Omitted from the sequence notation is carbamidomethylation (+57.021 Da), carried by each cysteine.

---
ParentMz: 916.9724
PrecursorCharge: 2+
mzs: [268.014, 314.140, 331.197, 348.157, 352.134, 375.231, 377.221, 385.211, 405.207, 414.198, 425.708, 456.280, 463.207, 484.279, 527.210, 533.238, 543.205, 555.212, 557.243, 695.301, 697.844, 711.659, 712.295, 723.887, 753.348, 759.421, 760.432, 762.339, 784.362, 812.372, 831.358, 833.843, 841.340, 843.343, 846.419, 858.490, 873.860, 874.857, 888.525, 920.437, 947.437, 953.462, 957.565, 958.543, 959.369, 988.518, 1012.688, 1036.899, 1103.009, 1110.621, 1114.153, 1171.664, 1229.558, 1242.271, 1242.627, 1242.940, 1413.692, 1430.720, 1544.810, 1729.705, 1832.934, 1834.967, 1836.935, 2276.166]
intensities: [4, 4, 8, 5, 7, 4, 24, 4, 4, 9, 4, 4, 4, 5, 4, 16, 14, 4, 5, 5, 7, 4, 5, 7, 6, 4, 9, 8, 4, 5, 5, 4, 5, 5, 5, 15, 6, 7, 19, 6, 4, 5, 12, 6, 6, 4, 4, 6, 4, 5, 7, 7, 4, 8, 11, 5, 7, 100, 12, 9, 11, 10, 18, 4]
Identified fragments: [(375.231, "y(3)"), (759.421, "y(7)"), (858.490, "y(8)"), (957.565, "y(9)"), (1171.664, "y(11)"), (348.157, "b(3)"), (533.238, "b(5)"), (456.280, "y(4)-H2O"), (1229.558, "b(12)-NH3"), (1832.934, "prec")]
Potential peptides: {"M(ox)SINAEDVVVGDLVEVK": "high"}
Modifications: oxidation on M1; Calculated mass: 1831.9237 Da; Precursor error: +3.6 ppm; Matched intensity: 15%; Protein: Sodium/potassium-transporting ATPase subunit alpha-1 (Atp1a1, Q8VDN2); Position in protein: 178-194; Neutral mass: 1831.930 Da; Order not shown by the fragments: M1-I3, N4-A5, D7-V8, G11-V14, E15-K17

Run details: The sample comes from Mus musculus. Experimental condition: material: sperm from caudal epididymis; time: 8 weeks old; multiplexed genotypes: Tmem232 knockout and wild type. The protein sample was treated with trypsin for digestion. Acquisition instrument: timsTOF Pro. Peaks come from MaxQuant's processed lists, in which most multiply charged fragments are given as 1+.